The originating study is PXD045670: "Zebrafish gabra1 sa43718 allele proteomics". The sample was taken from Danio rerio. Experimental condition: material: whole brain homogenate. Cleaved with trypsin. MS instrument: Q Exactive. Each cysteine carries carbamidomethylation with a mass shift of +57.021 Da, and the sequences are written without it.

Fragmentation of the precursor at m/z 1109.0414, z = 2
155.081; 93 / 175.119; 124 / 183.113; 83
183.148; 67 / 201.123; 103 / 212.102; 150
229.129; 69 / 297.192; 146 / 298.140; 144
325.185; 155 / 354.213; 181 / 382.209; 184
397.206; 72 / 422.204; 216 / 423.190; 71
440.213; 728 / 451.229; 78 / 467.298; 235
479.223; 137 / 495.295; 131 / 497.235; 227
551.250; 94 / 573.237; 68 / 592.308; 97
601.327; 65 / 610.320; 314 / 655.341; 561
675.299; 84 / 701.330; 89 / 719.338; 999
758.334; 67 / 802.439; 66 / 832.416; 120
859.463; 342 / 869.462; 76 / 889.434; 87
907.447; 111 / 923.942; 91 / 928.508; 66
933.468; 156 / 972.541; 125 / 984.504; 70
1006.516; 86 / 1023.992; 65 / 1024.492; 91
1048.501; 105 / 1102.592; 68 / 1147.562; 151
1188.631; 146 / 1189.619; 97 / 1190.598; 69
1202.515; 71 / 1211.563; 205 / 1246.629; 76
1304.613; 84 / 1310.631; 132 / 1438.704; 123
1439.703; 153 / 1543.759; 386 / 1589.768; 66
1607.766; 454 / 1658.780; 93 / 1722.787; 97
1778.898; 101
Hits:
#1 LGPGGLDPAEVYDTLPAEM(ox)QK | 99%
Modifications: oxidation on M19
Precursor mass error: +0.5 ppm
Share of listed intensity explained: 71%
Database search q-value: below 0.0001
Precursor neutral mass: 2216.068 Da
Order not fixed by the main ion series: L1-G2, P3-G4, P8-E10, P16-A17, M19-K21
Labelled peaks: {"y3": 422.204, "y4": 551.250, "y6": 719.338, "y7": 832.416, "y8": 933.468, "y9": 1048.501, "y10": 1211.563, "y11": 1310.631, "y14": 1607.766, "y15": 1722.787, "y19 2+": 1023.992, "b4": 325.185, "b5": 382.209, "b6": 495.295, "b7": 610.320, "b10": 907.447, "b11": 1006.516, "y6-CH4SO": 655.341, "y6-H2O": 701.330, "y9-CH4SO": 984.504, "y10-CH4SO": 1147.562, "y11-CH4SO": 1246.629, "y14-CH4SO": 1543.759, "y14-H2O": 1589.768, "b7-H2O": 592.308, "b10-H2O": 889.434, "a4": 297.192, "a5": 354.213, "a6": 467.298, "GPG internal": 212.102, "PAE internal": 298.140, "LDPA internal": 397.206, "PGGLD internal": 440.213, "PAEM(ox)Q internal": 573.237, "PAEVYD internal": 675.299, "y19 2+ M+1": 1024.492}
Probably co-isolated: EVDPLVYNM(ox)SHEDPGSVSYSEIGGLSEQIR, charge 3, m/z 1108.52; its peaks: y1 175.119, y7 802.439, y8 859.463, y9 972.541, y17 1778.898